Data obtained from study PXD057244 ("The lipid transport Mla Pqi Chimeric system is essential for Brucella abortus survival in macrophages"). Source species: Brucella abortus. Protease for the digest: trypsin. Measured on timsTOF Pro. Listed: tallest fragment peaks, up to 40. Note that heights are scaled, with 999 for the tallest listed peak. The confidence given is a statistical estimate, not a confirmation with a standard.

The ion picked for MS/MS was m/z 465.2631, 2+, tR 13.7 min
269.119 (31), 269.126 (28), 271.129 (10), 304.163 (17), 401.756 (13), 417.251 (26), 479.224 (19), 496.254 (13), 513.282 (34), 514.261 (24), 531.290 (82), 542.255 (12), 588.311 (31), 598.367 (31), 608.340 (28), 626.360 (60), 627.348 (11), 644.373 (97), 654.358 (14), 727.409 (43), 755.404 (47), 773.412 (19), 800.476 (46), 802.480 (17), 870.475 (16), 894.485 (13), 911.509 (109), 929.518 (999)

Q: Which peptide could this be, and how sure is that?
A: ERLNLER (firm, 99%)

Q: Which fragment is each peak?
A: 304.163: y2; 417.251: y3; 531.290: y4; 644.373: y5; 800.476: y6; 513.282: b4; 626.360: b5; 755.404: b6; 514.261: y4-NH3; 627.348: y5-NH3; 269.126: b2-NH3; 496.254: b4-NH3; 598.367: a5; 727.409: a6; 929.518: parent